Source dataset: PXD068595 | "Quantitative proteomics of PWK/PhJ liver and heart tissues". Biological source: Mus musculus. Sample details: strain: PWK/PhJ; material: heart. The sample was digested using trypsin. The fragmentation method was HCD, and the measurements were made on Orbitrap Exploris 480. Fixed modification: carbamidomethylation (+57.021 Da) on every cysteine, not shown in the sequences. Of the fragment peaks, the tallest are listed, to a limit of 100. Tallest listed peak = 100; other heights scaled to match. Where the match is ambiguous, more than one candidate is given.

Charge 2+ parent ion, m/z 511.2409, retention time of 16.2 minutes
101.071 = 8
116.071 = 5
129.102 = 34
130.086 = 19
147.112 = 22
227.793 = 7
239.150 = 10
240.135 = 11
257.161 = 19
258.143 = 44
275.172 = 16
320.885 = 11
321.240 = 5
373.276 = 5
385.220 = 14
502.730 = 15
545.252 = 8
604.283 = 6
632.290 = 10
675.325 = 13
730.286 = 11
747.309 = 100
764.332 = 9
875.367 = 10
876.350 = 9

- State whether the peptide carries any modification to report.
  No, nothing to report.

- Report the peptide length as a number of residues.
  8 residues long.

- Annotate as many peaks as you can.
    147.112 y1 +K
  275.172 y2 +Q
  385.220 b3 +RVE
  545.252 b4 +C
  632.290 b5 +S
  747.309 b6 +D
  875.367 b7 +Q
  129.102 y1-H2O
  130.086 y1-NH3
  257.161 y2-H2O
  258.143 y2-NH3
  239.150 b2-NH3
  730.286 b6-NH3
  502.730 p-NH3²⁺
  101.071 Q immonium

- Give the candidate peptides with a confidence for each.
  RVECSDQK (very strong, 99%)

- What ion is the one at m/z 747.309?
  It is b6 at m/z 747.309: the first 6 residues (RVECSD), charge 1+.

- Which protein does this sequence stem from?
  Tripartite motif-containing protein 72 (Trim72, Q1XH17), residues 310 to 317.

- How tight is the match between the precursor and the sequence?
  Against the calculated m/z of 511.2402, the error is +1.4 ppm.